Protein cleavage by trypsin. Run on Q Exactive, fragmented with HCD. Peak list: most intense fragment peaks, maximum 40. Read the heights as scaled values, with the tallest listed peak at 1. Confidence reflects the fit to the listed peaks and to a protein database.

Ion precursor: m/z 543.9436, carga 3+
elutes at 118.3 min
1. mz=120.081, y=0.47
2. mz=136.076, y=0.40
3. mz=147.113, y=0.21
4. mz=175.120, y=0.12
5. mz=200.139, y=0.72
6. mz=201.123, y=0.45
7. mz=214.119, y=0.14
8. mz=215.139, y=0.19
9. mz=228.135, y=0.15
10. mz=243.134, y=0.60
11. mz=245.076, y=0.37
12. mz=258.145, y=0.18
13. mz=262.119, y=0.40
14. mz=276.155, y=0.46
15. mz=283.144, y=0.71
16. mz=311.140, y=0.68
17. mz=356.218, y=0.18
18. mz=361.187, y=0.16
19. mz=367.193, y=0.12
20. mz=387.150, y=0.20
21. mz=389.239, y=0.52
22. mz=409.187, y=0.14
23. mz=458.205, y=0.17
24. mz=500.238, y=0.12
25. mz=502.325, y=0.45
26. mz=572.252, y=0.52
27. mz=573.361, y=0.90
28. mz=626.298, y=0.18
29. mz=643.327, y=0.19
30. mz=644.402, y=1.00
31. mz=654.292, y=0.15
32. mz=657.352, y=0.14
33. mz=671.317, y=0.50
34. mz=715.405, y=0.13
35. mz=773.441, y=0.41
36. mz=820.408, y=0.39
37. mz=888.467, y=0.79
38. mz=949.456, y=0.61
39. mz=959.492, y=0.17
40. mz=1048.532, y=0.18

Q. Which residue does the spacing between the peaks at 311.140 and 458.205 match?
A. Taking the difference yields 147.065, in agreement with phenylalanine (F), residue mass 147.068.

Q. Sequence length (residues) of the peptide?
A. 14 amino acid residues.

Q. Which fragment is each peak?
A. 120.081 is imm F | 136.076 is imm Y | 147.113 is y1 | 214.119 is int. NV | 215.139 is int. LE-CO | 243.134 is int. LE | 245.076 is int. DE | 258.145 is y2-H2O | 262.119 is int. FN | 276.155 is y2 | 283.144 is a2 | 311.140 is b2 | 356.218 is int. LLE | 361.187 is int. FNV | 387.150 is int. ADEA | 389.239 is y3 | 409.187 is int. FFN | 458.205 is b3 | 502.325 is y4 | 572.252 is b4 | 573.361 is y5 | 643.327 is a5 | 644.402 is y6 | 654.292 is b5-NH3 | 671.317 is b5 | 773.441 is y7 | 888.467 is y8

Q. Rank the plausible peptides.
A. YFFNVADEAALLEK (99%)